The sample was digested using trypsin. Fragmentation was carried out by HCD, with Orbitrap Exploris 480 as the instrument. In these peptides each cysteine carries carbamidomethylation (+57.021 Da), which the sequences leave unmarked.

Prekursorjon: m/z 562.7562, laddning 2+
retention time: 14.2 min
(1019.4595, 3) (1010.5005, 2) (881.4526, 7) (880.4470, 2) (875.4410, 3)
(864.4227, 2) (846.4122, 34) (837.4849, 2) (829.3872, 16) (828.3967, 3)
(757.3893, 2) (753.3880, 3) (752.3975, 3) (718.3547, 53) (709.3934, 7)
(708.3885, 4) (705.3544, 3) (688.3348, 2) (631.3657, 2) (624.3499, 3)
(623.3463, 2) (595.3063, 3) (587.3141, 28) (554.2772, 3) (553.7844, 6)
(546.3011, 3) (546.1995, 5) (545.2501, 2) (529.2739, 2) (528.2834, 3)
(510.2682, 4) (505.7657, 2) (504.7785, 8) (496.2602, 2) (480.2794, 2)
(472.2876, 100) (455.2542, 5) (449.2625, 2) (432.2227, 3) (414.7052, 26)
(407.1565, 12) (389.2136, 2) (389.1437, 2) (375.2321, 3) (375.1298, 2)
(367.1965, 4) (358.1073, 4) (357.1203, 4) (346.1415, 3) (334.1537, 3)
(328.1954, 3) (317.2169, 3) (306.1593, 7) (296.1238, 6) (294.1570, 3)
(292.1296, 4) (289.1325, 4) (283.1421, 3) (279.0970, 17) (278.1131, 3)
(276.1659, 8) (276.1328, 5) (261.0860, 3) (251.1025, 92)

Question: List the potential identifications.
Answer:
* DYQMDPVTR - 99%

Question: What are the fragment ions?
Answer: a2 (251.1025), b2-H2O (261.0860), y2 (276.1659), b2 (279.0970), int(YQ) (292.1296), y5(2+) (294.1570), int(QMD) (375.1298), y3 (375.2321), b3-H2O (389.1437), b3 (407.1565), y7-H2O(2+) (414.7052), y4 (472.2876), y5 (587.3141), y6 (718.3547), y7-H2O (828.3967), y7-NH3 (829.3872), y7 (846.4122)
Probably co-isolated: DGNKLDLYGK (2+), giving y3 (367.1965), y4 (480.2794), y5 (595.3063), y6 (708.3885)